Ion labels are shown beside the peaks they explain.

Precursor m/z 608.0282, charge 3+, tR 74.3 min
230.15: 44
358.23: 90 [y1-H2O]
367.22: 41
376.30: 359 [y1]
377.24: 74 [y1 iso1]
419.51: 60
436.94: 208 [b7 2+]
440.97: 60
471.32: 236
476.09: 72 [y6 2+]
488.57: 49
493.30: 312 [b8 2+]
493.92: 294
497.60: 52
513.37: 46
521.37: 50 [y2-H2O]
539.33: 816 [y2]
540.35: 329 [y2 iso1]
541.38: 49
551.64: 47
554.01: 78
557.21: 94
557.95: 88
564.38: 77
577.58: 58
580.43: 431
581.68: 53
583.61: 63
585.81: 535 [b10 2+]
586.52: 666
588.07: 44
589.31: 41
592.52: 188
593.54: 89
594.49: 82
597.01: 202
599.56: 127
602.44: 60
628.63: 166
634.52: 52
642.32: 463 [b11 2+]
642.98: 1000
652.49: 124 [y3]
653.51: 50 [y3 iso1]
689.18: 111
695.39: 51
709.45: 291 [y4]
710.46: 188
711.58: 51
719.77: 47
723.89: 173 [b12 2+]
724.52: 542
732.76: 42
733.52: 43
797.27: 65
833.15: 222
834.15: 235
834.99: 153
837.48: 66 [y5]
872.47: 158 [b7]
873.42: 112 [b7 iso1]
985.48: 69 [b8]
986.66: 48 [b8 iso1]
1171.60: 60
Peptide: [TMT6plex]-WASGGLALQGIYK[TMT6plex] - almost certain
From protein: Interferon-induced very large GTPase 1 (Gvin1, Q80SU7)
Residues: 184-196
Taxon: Mus musculus
Observed mass: 1821.063 Da

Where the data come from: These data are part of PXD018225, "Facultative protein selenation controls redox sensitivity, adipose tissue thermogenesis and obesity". The sample was prepared from Mus musculus. Digest: trypsin. Fragmentation: CID; instrument: LTQ Orbitrap Velos. Expect fragment mass errors of up to 0.5 m/z.